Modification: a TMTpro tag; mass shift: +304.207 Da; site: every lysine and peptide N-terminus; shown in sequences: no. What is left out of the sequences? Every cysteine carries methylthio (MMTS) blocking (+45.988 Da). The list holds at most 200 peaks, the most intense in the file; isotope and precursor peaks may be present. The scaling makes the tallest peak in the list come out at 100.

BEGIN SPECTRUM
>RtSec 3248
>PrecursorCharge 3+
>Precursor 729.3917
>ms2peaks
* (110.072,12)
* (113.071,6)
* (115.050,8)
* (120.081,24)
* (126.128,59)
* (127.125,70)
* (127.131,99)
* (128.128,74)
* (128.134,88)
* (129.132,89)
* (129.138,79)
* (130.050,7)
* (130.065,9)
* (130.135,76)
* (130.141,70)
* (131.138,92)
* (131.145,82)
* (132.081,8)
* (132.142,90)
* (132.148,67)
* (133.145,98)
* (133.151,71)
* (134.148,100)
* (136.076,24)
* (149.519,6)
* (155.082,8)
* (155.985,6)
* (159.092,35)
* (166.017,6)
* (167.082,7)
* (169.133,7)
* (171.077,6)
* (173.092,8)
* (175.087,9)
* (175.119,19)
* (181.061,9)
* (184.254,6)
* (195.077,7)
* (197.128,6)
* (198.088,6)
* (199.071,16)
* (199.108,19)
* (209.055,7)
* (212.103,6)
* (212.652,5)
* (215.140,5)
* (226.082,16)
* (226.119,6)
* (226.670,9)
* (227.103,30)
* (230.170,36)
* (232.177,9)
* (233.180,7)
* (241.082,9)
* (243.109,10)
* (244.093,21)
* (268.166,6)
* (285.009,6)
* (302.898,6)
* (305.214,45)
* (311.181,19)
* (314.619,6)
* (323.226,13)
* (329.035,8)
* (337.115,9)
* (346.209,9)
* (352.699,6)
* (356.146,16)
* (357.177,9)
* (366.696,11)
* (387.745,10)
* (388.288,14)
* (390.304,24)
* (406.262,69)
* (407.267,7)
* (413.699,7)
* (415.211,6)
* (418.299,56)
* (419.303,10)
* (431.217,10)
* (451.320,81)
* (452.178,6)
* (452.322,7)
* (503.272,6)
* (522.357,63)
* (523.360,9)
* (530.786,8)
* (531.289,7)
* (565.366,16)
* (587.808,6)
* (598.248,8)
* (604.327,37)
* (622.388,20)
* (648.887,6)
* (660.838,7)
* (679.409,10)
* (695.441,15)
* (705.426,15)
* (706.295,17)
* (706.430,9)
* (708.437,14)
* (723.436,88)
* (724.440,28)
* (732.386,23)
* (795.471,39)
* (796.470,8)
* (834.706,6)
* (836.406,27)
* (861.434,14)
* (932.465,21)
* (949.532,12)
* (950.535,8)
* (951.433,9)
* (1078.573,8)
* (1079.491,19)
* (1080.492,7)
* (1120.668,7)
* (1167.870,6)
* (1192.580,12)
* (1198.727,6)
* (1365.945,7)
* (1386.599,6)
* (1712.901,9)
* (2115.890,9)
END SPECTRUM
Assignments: 451.32 [y(1)]; 522.36 [y(2)]; 708.44 [y(3)]; 795.47 [y(4)]; 418.30 [b(1)]; 565.37 [b(2)]; 622.39 [b(3)]; 723.44 [b(4)]; 949.53 [b(6)]; 1078.57 [b(7)]; 346.21 [y(3)-NH3++]; 705.43 [b(4)-H2O]; 390.30 [a(1)]; 695.44 [a(4)]; 356.15 [internal PEE]; 598.25 [internal PEENQ]; 120.08 [F immonium]; 159.09 [W immonium]; 305.21 [cleaved tag]; 126.13 [reporter ion]; 127.13 [reporter ion]; 127.13 [reporter ion]; 128.13 [reporter ion]; 128.13 [reporter ion]; 129.13 [reporter ion]; 129.14 [reporter ion]; 130.14 [reporter ion]; 130.14 [reporter ion]; 131.14 [reporter ion]; 131.15 [reporter ion]; 132.14 [reporter ion]; 132.15 [reporter ion]; 133.15 [reporter ion]; 133.15 [reporter ion]; 134.15 [reporter ion]; 419.30 [b(1) iso1]; 452.32 [y(1) iso1]; 523.36 [y(2) iso1]; 706.43 [b(4)-H2O iso1]; 724.44 [b(4) iso1]; 796.47 [y(4) iso1]; 950.54 [b(6) iso1]
Rank 1: IFGTPEENQASWAK [confident]
Precursor mass error: -6.0 ppm | Intensity explained: 68% | Bonds covered: 10 of 13 | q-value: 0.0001 | Protein's organism: Homo sapiens | Cleavage: one end was not made by the enzyme | Order not shown by the fragments: P5-E6, N8-A10

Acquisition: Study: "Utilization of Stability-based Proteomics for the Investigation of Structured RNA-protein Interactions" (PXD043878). The analysed material came from Homo sapiens. Experimental condition: strain: LNCaP; material: nuclear lysate. Proteins were proteolysed with trypsin. Spectra were recorded on Orbitrap Exploris 480 using HCD fragmentation.